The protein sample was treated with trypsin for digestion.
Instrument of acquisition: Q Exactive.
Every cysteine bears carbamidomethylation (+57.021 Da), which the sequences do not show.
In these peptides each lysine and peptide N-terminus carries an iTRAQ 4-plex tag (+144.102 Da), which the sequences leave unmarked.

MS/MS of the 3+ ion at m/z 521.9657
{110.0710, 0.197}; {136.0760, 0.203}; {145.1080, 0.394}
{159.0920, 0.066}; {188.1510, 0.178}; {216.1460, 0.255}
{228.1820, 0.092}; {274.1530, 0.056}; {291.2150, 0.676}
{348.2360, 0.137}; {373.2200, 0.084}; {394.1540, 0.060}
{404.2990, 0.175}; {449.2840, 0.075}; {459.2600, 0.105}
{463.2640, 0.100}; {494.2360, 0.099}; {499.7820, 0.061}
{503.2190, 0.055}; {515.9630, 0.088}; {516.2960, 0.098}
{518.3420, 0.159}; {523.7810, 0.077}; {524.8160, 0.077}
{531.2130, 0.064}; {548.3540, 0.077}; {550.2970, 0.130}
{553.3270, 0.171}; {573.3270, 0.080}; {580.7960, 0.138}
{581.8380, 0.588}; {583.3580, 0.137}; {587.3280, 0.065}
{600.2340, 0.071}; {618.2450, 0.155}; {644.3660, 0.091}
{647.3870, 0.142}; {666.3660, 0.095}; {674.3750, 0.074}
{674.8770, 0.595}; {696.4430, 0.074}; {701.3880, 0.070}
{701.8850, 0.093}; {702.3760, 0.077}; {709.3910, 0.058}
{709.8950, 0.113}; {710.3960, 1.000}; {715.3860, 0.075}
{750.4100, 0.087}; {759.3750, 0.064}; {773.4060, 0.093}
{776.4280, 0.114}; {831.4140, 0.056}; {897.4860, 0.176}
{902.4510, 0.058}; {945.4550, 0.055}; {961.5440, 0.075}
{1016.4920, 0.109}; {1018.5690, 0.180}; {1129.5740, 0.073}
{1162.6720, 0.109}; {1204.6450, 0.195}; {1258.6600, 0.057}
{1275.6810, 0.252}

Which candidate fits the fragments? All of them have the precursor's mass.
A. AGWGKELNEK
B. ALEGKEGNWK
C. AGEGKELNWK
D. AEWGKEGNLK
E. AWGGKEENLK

Answer: E, AWGGKEENLK.

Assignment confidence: confident
Ion assignments: 291.2150 [y1+]; 674.8770 [y9++]; 581.8380 [y8++]; 145.1080 [whole tag]; 216.1460 [b1+]; 188.1510 [a1+]; 404.2990 [y2+]; 553.3270 [y7++]; 518.3420 [y3+]; 647.3870 [y4+]; 580.7960 [b8++]; 776.4280 [y5+]; 1162.6720 [y8+]; 459.2600 [b6++]; 516.2960 [precursor-NH3+++]; 666.3660 [y9-NH3++]; 515.9630 [precursor-H2O+++]; 573.3270 [y8-NH3++]; 523.7810 [b7++]; 524.8160 [y6++]; 159.0920 [W immonium]